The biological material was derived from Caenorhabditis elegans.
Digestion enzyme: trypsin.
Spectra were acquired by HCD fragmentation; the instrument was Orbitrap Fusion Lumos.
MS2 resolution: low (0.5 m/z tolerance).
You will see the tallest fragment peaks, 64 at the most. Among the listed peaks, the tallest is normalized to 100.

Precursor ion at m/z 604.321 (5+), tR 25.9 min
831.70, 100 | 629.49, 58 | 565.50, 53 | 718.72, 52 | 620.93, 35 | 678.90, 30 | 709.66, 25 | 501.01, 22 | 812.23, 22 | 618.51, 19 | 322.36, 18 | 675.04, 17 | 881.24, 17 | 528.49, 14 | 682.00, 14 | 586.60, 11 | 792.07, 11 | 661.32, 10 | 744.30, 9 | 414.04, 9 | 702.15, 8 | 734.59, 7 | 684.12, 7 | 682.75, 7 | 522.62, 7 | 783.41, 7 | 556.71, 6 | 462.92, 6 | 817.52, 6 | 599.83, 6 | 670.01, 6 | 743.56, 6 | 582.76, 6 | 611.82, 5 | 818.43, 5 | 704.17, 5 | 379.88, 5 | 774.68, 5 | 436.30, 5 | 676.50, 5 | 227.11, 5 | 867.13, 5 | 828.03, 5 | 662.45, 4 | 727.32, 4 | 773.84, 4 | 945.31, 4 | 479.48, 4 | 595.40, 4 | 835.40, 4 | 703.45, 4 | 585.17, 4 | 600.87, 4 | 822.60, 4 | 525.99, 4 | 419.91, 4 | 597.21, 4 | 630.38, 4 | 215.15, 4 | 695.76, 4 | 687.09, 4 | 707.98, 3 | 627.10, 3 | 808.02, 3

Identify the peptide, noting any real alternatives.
{"LDSLRPRPDNALSPEVQEEIDARVAAR": "almost certain, 99%"}

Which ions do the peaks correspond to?
y6(2+) = 322.36; y9(2+) = 501.01; y14(3+) = 528.49; y10(2+) = 565.50; b11(2+) = 618.51; y11(2+) = 629.49; b12(2+) = 675.04; y12(2+) = 678.90; b13-H2O(2+) = 709.66; b13(2+) = 718.72; y13(2+) = 743.56; y14(2+) = 792.07; b15(2+) = 831.70; y15(2+) = 835.40; b16(2+) = 881.24

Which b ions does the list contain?
b11, b12, b13, b15 and b16.

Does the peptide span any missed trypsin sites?
1, on the C-terminal side of R23.